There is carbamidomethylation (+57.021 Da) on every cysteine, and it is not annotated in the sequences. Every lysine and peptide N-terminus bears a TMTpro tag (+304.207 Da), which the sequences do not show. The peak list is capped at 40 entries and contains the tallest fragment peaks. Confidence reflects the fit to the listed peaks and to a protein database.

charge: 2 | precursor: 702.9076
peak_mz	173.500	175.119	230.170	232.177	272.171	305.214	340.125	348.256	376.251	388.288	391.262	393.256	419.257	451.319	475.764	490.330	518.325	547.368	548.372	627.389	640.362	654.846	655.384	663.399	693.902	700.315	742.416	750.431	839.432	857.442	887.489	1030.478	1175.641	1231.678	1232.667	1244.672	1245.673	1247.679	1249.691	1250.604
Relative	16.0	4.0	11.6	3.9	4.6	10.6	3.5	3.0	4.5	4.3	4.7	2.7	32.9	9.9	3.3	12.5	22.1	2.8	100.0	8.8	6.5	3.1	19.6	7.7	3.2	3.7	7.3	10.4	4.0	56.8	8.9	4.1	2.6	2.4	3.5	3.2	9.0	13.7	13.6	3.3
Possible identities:
  NVHSDPK | 0.99
Formula: C49[13C]14H103N13[15N]4O18; Calculated mass: 1403.8018 Da; Intensity explained: 71%; Bond coverage: 6 of 6; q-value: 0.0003; Protein: LMBR1 domain containing 2 (Lmbrd2, D3ZUP8); Position in protein: 615-621
Annotated peaks: y1 +K (451.319) | y2 +P (548.372) | y3 +D (663.399) | y4 +S (750.431) | y5 +H (887.489) | b1 +N (419.257) | b2 +V (518.325) | b3 +H (655.384) | b4 +S (742.416) | b5 +D (857.442) | b5-18 (839.432) | a1 (391.262) | a2 (490.330) | a3 (627.389) | prec-18^2 (693.902) | HSD internal (340.125) | cleaved tag (305.214)

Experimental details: Organism(s): Rattus norvegicus. Sample details: material: whole brain. Digested with trypsin. Setup: Orbitrap Fusion, HCD.